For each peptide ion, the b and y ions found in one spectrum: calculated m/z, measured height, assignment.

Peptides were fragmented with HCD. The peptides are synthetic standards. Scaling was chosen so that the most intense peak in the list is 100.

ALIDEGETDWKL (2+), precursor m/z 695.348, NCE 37
132.102 22 y1
185.128 100 b2
260.197 54 y2
298.213 6 b3
413.239 9 b4
446.276 41 y3
561.303 14 y4
662.351 16 y5
848.415 27 y7
977.457 23 y8
1092.484 56 y9
1205.568 15 y10

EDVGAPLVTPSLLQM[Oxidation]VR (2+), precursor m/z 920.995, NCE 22
175.119 2 y1
245.077 2 b2
274.187 1 y2
344.145 2 b3
401.167 3 b4
421.223 2 y3
472.204 42 b5
480.271 1 y8 2+
530.795 1 y9 2+
549.281 3 y4
569.257 2 b6
662.365 4 y5
682.341 9 b7
685.397 100 y12 2+
720.916 6 y13 2+
749.427 6 y14 2+
775.449 1 y6
781.409 26 b8
798.961 6 y15 2+
862.482 1 y7
882.457 14 b9
959.534 45 y8
979.509 1 b10
1060.582 53 y9
1159.650 15 y10
1179.626 1 b12
1272.734 3 y11
1292.710 1 b13
1369.787 57 y12
1420.768 1 b14
1440.824 1 y13
1497.846 2 y14
1666.872 1 b16

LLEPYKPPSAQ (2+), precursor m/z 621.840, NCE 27
147.076 17 y1
218.114 2 y2
227.175 51 b2
356.218 19 b3
395.708 1 y7 2+
402.198 1 y4
444.235 37 y8 2+
499.251 50 y5
508.756 2 y9 2+
627.346 8 y6
790.409 6 y7
887.462 100 y8
1016.505 21 y9
1096.604 5 b10
1129.589 2 y10

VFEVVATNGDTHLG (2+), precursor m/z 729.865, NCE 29
189.123 7 y2
247.144 70 b2
326.182 17 y3
376.187 100 b3
427.230 14 y4
475.255 43 b4
542.275 16 y11 2+
574.324 8 b5
713.321 20 y7
814.369 44 y8
885.406 67 y9
984.474 63 y10
1083.543 20 y11
1212.585 18 y12

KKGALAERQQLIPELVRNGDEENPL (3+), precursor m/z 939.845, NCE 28
129.102 20 b2 2+
229.155 100 y2
257.197 8 b2
343.198 6 y3
385.256 1 b4
491.793 2 b9 2+
498.340 2 b5
555.823 7 b10 2+
612.365 33 b11 2+
668.907 75 b12 2+
698.420 2 b7
717.433 2 b13 2+
741.365 5 y13 2+
781.954 3 b14 2+
838.496 3 b15 2+
888.031 3 b16 2+
966.081 4 b17 2+
1043.475 3 y9
1060.558 2 y18 2+
1109.127 13 b20 2+
1125.080 2 y19 2+
1142.544 2 y10
1160.598 7 y20 2+
1173.648 6 b21 2+
1217.140 5 y21 2+
1238.169 13 b22 2+
1252.659 3 y22 2+
1281.170 38 y23 2+
1295.191 49 b23 2+
1336.806 5 b12
1345.217 5 y24 2+
1481.723 10 y13

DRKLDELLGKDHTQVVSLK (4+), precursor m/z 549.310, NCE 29
147.113 72 y1
210.119 5 b5 3+
260.197 18 y2
314.674 31 b5 2+
347.229 8 y3
379.196 12 b6 2+
435.738 29 b7 2+
442.258 11 y12 3+
456.269 12 y8 2+
474.256 12 b12 3+
479.952 14 y13 3+
492.280 31 b8 2+
507.939 9 b13 3+
513.783 12 y9 2+
520.790 18 b9 2+
550.625 21 b14 3+
577.830 10 y10 2+
583.648 18 b15 3+
606.341 100 y11 2+
628.341 45 b5
642.351 10 b11 2+
645.681 12 b17 3+
662.883 70 y12 2+
673.424 12 y6
710.881 16 b12 2+
757.384 24 b6
774.472 17 y7
870.468 17 b7

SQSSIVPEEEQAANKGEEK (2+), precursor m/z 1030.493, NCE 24
147.113 1 y1
216.098 5 b2
276.155 5 y2
303.130 4 b3
390.162 6 b4
405.198 1 y3
462.219 7 y4
503.246 14 b5
590.314 2 y5
602.314 21 b6
704.357 4 y6
729.839 18 y13 2+
775.394 4 y7
779.373 10 y14 2+
828.397 1 b16 2+
828.410 1 b8
835.915 2 y15 2+
846.432 3 y8
879.431 6 y16 2+
892.919 2 b17 2+
922.947 9 y17 2+
957.440 4 b18 2+
957.452 4 b9
974.490 3 y9
1086.495 1 b10
1103.533 3 y10
1232.575 5 y11
1285.591 1 b12
1361.618 2 y12
1458.671 100 y13
1557.739 13 y14
1598.766 1 b15
1670.823 1 y15
1784.830 2 b17
1844.887 2 y17

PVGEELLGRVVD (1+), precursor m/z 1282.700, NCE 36
197.128 19 b2
383.193 54 b4
512.235 100 b5
545.304 27 y5
625.319 66 b6
738.403 45 b7
771.472 50 y7
900.515 28 y8
951.526 97 b9
1050.594 35 b10
1149.663 51 b11

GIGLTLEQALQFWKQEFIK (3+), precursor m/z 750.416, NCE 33
147.113 65 y1
171.113 61 b2
228.134 100 b3
260.197 35 y2
341.218 23 b4
407.265 11 y3
536.308 14 y4
627.338 27 y9 2+
664.366 40 y5
683.880 7 y10 2+
783.427 44 y12 2+
792.461 33 y6
793.440 9 b14 2+
847.949 43 y13 2+
904.491 33 y14 2+
955.015 68 y15 2+
1011.557 10 y16 2+
1040.067 24 y17 2+
1124.631 14 b11
1125.609 40 y8
1253.668 42 y9
1366.752 12 y10
1437.789 14 y11

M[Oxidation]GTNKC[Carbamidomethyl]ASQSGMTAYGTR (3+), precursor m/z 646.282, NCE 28
175.119 9 y1
205.064 16 b2
333.188 20 y3
390.162 7 b7 2+
433.678 9 b8 2+
496.251 49 y4
541.224 8 b10 2+
567.289 56 y5
569.734 10 b11 2+
635.255 7 b12 2+
668.336 100 y6
759.345 9 y14 2+
779.317 18 b7
799.377 27 y7
856.398 77 y8
866.349 15 b8
943.430 88 y9
1071.489 8 y10